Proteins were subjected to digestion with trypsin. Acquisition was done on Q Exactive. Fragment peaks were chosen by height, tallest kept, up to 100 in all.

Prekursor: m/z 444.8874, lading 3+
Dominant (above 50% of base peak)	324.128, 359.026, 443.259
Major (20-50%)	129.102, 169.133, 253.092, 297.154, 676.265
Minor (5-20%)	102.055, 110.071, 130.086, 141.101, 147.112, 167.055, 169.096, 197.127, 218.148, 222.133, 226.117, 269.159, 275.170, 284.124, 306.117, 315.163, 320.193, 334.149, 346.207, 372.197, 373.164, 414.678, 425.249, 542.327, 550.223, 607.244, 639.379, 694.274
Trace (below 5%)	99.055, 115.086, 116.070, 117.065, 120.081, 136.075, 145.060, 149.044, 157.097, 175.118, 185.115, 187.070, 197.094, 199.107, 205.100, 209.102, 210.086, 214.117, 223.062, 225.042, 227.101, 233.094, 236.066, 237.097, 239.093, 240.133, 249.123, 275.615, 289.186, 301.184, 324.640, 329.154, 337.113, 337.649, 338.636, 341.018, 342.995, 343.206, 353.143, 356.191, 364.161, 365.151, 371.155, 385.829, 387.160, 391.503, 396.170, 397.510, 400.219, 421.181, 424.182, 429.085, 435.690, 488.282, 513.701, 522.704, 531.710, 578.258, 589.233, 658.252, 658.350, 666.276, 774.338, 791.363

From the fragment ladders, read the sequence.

The precursor at m/z 444.8874 with charge 3+ has a neutral mass of 1331.640 Da.

y series | from C-terminus | start H2O + H+ (19.018):
y1 147.112: +128.094 = K
y2 218.148: +71.036 = A
y3 275.170: +57.022 = G
y4 346.207: +71.037 = A
y5 443.259: +97.052 = P
y6 542.327: +99.068 = V
y7 639.379: +97.052 = P
End of the y ladder to MH+: 693.27 = a gap (residues unknown)

b ions, from the N-terminus, starting at a proton (1.007):
b2 253.092: +252.085 = a gap that may be D + H (this step gives no order)
b3 324.128: +71.036 = A
b4 421.181: +97.053 = P
b5 550.223: +129.042 = E
b6 607.244: +57.021 = G
b7 694.274: +87.030 = S

Result: (252.085 Da)APEGSPVPAGAK, incomplete where a mass is shown.

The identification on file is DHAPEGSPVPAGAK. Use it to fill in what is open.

252.085: DH, 252.086 by calculation
Calculated mass 1331.647 Da; observed 1331.640 Da.

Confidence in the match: 99%
Explained peaks: 102.055 = Imm-E | 110.071 = Imm-H | 117.065 = int. GS-CO | 129.102 = y1-H2O | 130.086 = y1-NH3 | 141.101 = int. AP-CO | 145.060 = int. GS | 147.112 = y1 | 169.096 = int. AP | 169.133 = int. PV-CO | 187.070 = int. EG | 197.127 = int. PV | 199.107 = int. PE-CO | 209.102 = int. HA | 218.148 = y2 | 222.133 = y5++ | 226.117 = int. PAG | 227.101 = int. PE | 253.092 = b2 | 275.170 = y3 | 275.615 = b5++ | 284.124 = int. PEG | 297.154 = int. PAGA | 306.117 = b3-H2O | 320.193 = y7++ | 324.128 = b3 | 338.636 = b7-H2O++ | 346.207 = y4 | 371.155 = int. PEGS | 387.160 = b8-H2O++ | 396.170 = b8++ | 421.181 = b4 | 443.259 = y5 | 542.327 = y6 | 550.223 = b5 | 589.233 = b6-H2O | 607.244 = b6 | 639.379 = y7 | 676.265 = b7-H2O | 694.274 = b7